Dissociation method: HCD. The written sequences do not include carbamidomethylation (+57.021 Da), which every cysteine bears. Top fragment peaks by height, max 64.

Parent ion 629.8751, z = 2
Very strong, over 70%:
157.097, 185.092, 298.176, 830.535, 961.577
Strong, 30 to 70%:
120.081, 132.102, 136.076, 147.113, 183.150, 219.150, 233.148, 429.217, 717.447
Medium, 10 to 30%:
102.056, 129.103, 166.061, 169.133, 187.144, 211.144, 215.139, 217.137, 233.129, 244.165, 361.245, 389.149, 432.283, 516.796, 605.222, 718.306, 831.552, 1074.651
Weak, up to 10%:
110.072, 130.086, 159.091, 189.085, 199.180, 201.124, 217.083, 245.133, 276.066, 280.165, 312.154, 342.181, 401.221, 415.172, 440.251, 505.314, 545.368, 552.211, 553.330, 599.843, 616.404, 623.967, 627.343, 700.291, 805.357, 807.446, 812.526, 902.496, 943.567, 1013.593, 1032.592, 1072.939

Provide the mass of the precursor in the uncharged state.
1257.736 Da, i.e. (m/z − 1.00728) × 2.

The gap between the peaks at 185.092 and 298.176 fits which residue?
Gap: 113.084 | Match: leucine or isoleucine (L/I) | Residue mass: 113.084

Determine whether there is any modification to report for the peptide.
No, nothing to report.

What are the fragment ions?
129.10 y1-H2O, 130.09 y1-NH3, 147.11 y1, 157.10 a2, 183.15 int(PI-CO), 185.09 b2, 187.14 int(LT-CO), 211.14 int(PI), 215.14 int(LT), 217.14 int(IM-CO), 245.13 int(IM), 280.17 b3-H2O, 298.18 b3, 361.25 y3, 401.22 a4, 429.22 b4, 432.28 y4, 545.37 y5, 616.40 y6, 717.45 y7, 812.53 y8-H2O, 830.54 y8, 943.57 y9-H2O, 961.58 y9, 1074.65 y10

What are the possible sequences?
SPIMLTALATLK
Match probability: 99%

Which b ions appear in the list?
b2, b3 and b4.

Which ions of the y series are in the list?
y1, y3, y4, y5, y6, y7, y8, y9 and y10.